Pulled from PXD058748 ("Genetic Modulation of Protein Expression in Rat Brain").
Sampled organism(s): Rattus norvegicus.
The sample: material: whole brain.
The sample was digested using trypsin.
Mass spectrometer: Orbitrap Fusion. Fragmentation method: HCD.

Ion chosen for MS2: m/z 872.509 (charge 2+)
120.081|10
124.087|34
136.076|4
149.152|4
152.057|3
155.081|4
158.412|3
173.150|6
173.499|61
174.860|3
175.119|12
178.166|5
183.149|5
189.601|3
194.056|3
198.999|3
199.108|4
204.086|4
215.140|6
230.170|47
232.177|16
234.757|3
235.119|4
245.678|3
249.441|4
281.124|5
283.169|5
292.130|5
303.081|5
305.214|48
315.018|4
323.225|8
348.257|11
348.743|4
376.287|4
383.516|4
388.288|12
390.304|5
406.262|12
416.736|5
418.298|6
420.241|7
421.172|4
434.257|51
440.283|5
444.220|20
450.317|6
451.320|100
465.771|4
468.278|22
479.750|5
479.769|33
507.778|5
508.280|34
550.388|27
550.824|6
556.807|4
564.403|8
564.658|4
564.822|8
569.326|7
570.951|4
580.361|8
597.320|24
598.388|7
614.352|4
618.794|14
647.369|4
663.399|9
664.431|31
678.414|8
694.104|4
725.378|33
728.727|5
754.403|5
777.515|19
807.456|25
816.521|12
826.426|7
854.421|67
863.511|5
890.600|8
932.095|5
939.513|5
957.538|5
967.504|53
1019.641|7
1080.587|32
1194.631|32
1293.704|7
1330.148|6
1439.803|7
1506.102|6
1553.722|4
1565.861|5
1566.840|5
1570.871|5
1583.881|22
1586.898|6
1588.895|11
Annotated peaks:
y1 +K[+304.2071]: 451.320
y2 +V: 550.388
y3 +N: 664.431
y4 +L: 777.515
y5 +L: 890.600
y6 +E: 1019.641
b1 +[+304.2071]-E: 434.257
b2 +Y: 597.320
b3 +Q: 725.378
b4 +E: 854.421
b5 +L: 967.504
b6 +L: 1080.587
b7 +N: 1194.631
b8 +V: 1293.704
y8-17^2+: 647.369
a1: 406.262
a2: 569.326
a4: 826.426
a5: 939.513
precursor-18^2+: 863.511
int(YQ): 292.130
int(YQE): 421.172
int(LLNV): 440.283
Y immonium: 136.076
tag ion: 305.214
Top hit: [+304.2071]-EYQELLNVK[+304.2071]
How sure: secure
Modified residues: a TMTpro tag on the N-terminus and a TMTpro tag on K9 | Chemical formula: C67[13C]14H132N14[15N]4O23 | Monoisotopic mass: 1743.0064 Da | Cleavages seen: 8 of 8 | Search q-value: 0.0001